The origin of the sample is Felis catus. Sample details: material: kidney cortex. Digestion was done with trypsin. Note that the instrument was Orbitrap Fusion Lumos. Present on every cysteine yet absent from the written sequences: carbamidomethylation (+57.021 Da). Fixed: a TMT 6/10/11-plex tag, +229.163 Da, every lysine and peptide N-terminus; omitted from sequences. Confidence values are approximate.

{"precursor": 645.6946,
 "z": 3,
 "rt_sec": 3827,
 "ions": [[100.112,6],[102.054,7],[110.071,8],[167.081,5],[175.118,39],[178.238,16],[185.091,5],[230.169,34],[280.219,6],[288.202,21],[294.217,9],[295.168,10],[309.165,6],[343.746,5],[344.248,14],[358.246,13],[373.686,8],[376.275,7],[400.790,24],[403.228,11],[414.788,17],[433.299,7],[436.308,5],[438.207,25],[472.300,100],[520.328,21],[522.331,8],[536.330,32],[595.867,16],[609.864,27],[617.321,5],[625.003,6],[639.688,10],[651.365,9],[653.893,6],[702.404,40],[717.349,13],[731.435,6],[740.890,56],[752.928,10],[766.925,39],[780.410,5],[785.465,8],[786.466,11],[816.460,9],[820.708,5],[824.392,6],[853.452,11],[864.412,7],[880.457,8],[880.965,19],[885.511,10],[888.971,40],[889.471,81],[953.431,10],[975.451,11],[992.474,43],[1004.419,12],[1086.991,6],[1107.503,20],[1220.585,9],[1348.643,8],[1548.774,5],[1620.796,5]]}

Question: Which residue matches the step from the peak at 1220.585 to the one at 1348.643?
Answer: With a residue mass of 128.059, glutamine (Q) matches the gap of 128.058.

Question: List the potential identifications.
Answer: KQIDQFANEVER (prob. 99%)

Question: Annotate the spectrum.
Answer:
mz,ion
175.118,y1
403.228,y3
717.349,y6
864.412,y7
992.474,y8
1107.503,y9
1220.585,y10
1348.643,y11
294.217,b1^2
358.246,b2^2
414.788,b3^2
472.300,b4^2
536.330,b5^2
609.864,b6^2
702.404,b8^2
766.925,b9^2
816.460,b10^2
975.451,y8-NH3
639.688,p-H2O^3
102.054,E immonium
230.169,intact tag

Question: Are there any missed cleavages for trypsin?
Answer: Missed cleavage count: 1; located after K1.

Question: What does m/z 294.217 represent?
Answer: The peak at m/z 294.217 belongs to b1^2, i.e. the first residue (K), charge 2+.

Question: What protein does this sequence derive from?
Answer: Dehydrogenase/reductase SDR family member 6 (BDH2, A0ABI8A0G2), residues 64 to 75.